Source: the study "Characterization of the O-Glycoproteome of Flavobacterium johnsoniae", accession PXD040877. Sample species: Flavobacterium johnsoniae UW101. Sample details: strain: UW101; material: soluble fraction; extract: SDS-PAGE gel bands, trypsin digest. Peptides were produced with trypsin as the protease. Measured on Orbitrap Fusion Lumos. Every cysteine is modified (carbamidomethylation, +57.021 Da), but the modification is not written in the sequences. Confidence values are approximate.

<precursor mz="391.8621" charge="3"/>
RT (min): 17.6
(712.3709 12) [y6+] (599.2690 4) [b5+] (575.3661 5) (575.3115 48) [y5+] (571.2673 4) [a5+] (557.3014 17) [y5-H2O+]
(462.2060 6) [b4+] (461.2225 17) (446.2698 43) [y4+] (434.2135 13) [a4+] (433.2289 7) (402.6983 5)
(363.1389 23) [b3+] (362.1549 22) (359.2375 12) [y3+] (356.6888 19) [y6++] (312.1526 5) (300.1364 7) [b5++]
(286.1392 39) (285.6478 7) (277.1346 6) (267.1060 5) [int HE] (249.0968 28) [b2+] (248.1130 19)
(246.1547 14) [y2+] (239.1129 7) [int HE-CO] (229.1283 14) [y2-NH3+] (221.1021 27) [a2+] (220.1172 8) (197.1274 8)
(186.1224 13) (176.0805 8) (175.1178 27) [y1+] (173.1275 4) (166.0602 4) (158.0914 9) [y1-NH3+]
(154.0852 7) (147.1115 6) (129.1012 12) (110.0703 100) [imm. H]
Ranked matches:
1. (pyro)-QHNVHESIAR (secure, 99%)
Modifications: cyclisation to pyroglutamate on the N-terminus | Formula: C49H76N18O16 | Precursor error: -3.6 ppm | Matched intensity: 69% | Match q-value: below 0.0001 | Protein match: XRE family transcriptional regulator (Fjoh_3555, A5FE05) | Organism: Flavobacterium johnsoniae | Precursor neutral mass: 1172.564 Da